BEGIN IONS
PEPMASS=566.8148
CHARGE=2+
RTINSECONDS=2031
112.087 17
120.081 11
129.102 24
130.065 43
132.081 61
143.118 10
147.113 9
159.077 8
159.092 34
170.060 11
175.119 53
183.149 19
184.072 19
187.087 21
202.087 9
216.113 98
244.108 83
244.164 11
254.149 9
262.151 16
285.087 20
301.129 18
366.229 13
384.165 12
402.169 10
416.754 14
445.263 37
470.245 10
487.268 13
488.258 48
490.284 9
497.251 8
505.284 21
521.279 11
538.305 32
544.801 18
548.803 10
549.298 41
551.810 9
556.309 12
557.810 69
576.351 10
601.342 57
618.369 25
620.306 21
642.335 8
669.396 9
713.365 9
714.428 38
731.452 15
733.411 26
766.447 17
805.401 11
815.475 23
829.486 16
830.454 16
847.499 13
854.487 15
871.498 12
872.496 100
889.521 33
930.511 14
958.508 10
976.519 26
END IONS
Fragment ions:
175.119	y(1)+
262.151	y(2)+
505.284	y(4)+
618.369	y(5)+
731.452	y(6)+
366.229	y(6)++
416.754	y(7)++
889.521	y(8)+
445.263	y(8)++
538.305	y(9)++
244.108	b(2)+
301.129	b(3)+
958.508	b(9)+
488.258	y(4)-NH3+
601.342	y(5)-NH3+
714.428	y(6)-NH3+
815.475	y(7)-NH3+
872.496	y(8)-NH3+
384.165	b(4)-H2O+
497.251	b(5)-H2O+
216.113	a(2)+
930.511	a(9)+
557.810	prec-H2O++
159.077	internal GT
112.087	imm R-NH3
159.092	imm W
Hits: {"GWGTLLSRSR": "confident, 99%"}
Mods: none
Elemental formula: C49H81N17O14
Calculated mass: 1131.6149 Da
Precursor error: +0.1 ppm
Share of listed intensity explained: 59%
Bonds covered: 8 of 9
Observed mass: 1131.615 Da
Order not shown by the fragments: S7-R8

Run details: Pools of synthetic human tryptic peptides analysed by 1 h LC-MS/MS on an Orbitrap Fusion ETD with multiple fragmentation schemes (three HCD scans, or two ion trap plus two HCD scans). Sample details: run type: standard. These are HCD spectra. The sample consists of synthetic peptides.